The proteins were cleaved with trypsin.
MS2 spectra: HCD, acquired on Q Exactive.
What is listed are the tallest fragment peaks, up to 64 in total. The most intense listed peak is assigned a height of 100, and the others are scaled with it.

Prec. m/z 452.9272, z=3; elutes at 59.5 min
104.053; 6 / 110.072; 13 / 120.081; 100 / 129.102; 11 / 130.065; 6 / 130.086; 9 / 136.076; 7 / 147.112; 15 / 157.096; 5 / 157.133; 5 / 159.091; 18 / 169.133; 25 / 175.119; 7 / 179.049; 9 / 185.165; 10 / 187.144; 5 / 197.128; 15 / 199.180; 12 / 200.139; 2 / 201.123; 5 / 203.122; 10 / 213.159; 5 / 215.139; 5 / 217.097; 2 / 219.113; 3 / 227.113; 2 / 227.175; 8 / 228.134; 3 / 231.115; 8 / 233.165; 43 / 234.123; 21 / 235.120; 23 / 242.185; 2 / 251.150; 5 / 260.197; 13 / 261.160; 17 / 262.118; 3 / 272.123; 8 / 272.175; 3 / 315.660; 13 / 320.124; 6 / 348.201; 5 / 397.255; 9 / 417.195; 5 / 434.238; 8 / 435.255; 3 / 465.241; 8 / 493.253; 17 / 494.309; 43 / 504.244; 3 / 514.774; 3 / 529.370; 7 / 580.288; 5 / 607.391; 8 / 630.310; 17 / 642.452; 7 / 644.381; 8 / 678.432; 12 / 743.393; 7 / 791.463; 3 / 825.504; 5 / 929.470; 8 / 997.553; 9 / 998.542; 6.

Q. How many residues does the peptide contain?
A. 12 residues in total.

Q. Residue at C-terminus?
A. K, lysine.

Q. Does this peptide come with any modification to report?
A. Negative.

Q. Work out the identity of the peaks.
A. immonium H = 110.072; immonium F = 120.081; y1-18 = 129.102; y1-17 = 130.086; y1 = 147.112; internal VG = 157.096; internal LV-28 = 185.165; internal LV = 213.159; internal FA = 219.113; a2 = 233.165; internal PH = 235.120; y2-18 = 242.185; internal HI = 251.150; y2 = 260.197; b2 = 261.160; internal VGD = 272.123; internal GDF = 320.124; internal LPH = 348.201; y3 = 397.255; y4 = 494.309; y5 = 607.391; y6 = 678.432; y7 = 825.504; y9 = 997.553

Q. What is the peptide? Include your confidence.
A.
#1 FLVGDFALPHIK | 99%